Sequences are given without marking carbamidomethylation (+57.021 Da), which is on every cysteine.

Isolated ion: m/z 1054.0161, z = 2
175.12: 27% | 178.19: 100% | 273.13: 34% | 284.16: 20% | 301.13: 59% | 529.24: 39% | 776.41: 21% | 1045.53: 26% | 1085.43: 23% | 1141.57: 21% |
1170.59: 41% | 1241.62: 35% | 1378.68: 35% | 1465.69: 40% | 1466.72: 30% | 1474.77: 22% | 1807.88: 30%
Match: HYLDLSHATIEMYTSIGR
Confidence in the match: 0.90
PTMs: none
Elemental formula: C93H143N25O29S
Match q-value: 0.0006
Protein: Trafficking protein particle complex subunit 10 (TRAPPC10, P48553)
Residues: 457-474
Protein's organism: Homo sapiens
Precursor neutral mass: 2106.018 Da
Order taken from the database: H1-Y2, L3-D4, L5-S6, T9-G17
Fragment assignments: b2 301.13 | y10 1170.59 | b4 529.24 | y12 1378.68 | y11 1241.62 | a2 273.13 | y1 175.12

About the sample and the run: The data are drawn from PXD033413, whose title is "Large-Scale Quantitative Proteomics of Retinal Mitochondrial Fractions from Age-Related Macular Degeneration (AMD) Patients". The sample originates from Homo sapiens. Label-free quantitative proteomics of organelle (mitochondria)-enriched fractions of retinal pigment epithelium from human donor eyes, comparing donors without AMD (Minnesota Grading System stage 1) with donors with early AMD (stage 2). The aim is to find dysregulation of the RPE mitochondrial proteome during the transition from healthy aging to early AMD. Sample details: material: retinal pigment epithelium, organelle-enriched fraction; clinical group: early AMD (Minnesota Grading System stage 2). Peptides were generated by digestion with trypsin. Run on Orbitrap Fusion Lumos.